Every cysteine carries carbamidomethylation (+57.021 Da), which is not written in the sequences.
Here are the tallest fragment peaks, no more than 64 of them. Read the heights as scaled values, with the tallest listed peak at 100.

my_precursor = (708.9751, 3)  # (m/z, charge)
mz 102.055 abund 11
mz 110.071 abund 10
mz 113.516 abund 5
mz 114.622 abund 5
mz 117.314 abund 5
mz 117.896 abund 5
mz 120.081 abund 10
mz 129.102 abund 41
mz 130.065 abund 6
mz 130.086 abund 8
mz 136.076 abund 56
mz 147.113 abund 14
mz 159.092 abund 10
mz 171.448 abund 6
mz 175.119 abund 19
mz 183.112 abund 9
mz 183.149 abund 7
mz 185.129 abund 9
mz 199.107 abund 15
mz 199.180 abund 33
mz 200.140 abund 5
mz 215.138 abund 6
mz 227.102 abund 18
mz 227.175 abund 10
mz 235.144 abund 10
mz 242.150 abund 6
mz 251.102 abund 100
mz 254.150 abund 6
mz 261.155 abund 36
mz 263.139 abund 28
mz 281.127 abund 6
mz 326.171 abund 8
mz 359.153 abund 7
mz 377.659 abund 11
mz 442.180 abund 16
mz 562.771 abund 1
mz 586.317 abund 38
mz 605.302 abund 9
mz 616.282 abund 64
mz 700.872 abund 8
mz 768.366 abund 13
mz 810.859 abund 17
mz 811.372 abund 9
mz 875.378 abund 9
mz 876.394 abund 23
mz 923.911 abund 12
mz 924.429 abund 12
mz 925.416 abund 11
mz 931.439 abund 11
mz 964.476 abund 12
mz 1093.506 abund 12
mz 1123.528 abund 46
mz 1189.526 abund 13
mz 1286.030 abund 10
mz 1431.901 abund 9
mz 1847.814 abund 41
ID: DYPEEGGFHEYSQPLDNK 0.90
Modifications: none
Calculated mass: 2123.9072 Da
Cleavages seen: 8 of 17
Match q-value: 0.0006
Species: Drosophila melanogaster
Measured neutral mass: 2123.903 Da
Ion assignments:
mz 102.055 abund 11 imm. E
mz 110.071 abund 10 imm. H
mz 113.516 abund 5 ?
mz 114.622 abund 5 ?
mz 117.314 abund 5 ?
mz 117.896 abund 5 ?
mz 120.081 abund 10 imm. F
mz 129.102 abund 41 y1-H2O
mz 130.065 abund 6 ?
mz 130.086 abund 8 y1-NH3
mz 136.076 abund 56 imm. Y
mz 147.113 abund 14 y1
mz 159.092 abund 10 ?
mz 171.448 abund 6 ?
mz 175.119 abund 19 ?
mz 183.112 abund 9 ?
mz 183.149 abund 7 ?
mz 185.129 abund 9 ?
mz 199.107 abund 15 ?
mz 199.180 abund 33 ?
mz 200.140 abund 5 ?
mz 215.138 abund 6 ?
mz 227.102 abund 18 ?
mz 227.175 abund 10 ?
mz 235.144 abund 10 ?
mz 242.150 abund 6 ?
mz 251.102 abund 100 a2
mz 254.150 abund 6 ?
mz 261.155 abund 36 y2
mz 263.139 abund 28 ?
mz 281.127 abund 6 ?
mz 326.171 abund 8 internal PLD
mz 359.153 abund 7 y3-NH3
mz 377.659 abund 11 ?
mz 442.180 abund 16 ?
mz 562.771 abund 1 ?
mz 586.317 abund 38 y5
mz 605.302 abund 9 ?
mz 616.282 abund 64 y16^3
mz 700.872 abund 8 ?
mz 768.366 abund 13 ?
mz 810.859 abund 17 y14^2
mz 811.372 abund 9 ?
mz 875.378 abund 9 b15^2
mz 876.394 abund 23 ?
mz 923.911 abund 12 y16^2
mz 924.429 abund 12 ?
mz 925.416 abund 11 ?
mz 931.439 abund 11 ?
mz 964.476 abund 12 y8
mz 1093.506 abund 12 y9
mz 1123.528 abund 46 ?
mz 1189.526 abund 13 ?
mz 1286.030 abund 10 ?
mz 1431.901 abund 9 ?
mz 1847.814 abund 41 ?

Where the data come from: Taxon: Drosophila melanogaster. Sample details: strain: w1118; material: sperm from seminal vesicles; time: 7 days old; medium: cornmeal medium. Digested with trypsin. Acquisition instrument: Q Exactive.